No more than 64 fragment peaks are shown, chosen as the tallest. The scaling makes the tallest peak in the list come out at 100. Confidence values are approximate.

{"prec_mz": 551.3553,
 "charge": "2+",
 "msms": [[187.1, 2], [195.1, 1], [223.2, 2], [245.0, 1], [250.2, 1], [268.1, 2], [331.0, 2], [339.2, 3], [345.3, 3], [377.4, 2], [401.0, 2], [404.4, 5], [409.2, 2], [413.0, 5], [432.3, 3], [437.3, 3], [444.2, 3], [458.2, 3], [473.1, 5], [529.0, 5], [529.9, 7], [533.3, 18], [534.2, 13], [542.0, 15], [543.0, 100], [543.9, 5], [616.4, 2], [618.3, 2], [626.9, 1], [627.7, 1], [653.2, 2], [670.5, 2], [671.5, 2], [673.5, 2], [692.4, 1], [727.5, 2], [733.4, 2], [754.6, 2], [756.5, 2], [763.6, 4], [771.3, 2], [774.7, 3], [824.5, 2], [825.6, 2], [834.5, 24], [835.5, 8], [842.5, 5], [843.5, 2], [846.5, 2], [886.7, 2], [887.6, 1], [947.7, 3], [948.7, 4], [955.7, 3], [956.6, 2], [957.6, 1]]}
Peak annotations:
b2	268.1
b3	339.2
y4	432.3
precursor-H2O^2	542.0
b6	670.5
y7	763.6
b8-NH3	825.6
y8	834.5
y8+i	835.5
b8	842.5
b8+i	843.5
y9	947.7
b9	955.7
b9+i	956.6
Top candidate: (+26.02)-KIAFAITAIK
Match confidence: high
Calculated monoisotopic mass: 1100.6958 Da; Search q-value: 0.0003; Protein match: Small ribosomal subunit protein uS13 (RPS18, P62269); Residues: 25-34; Taxon: Homo sapiens; Observed mass: 1100.696 Da; Order not fixed by the main ion series: F4-I6, T7-A8

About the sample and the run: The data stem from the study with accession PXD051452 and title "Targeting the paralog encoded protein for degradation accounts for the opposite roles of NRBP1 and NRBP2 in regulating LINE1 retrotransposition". Taxonomy: Homo sapiens. Sample details: strain: MCF-7; material: cells; extract: immunoprecipitate, in-gel trypsin digest. The enzyme used for digestion was trypsin. Expect fragment mass errors of up to 0.5 m/z.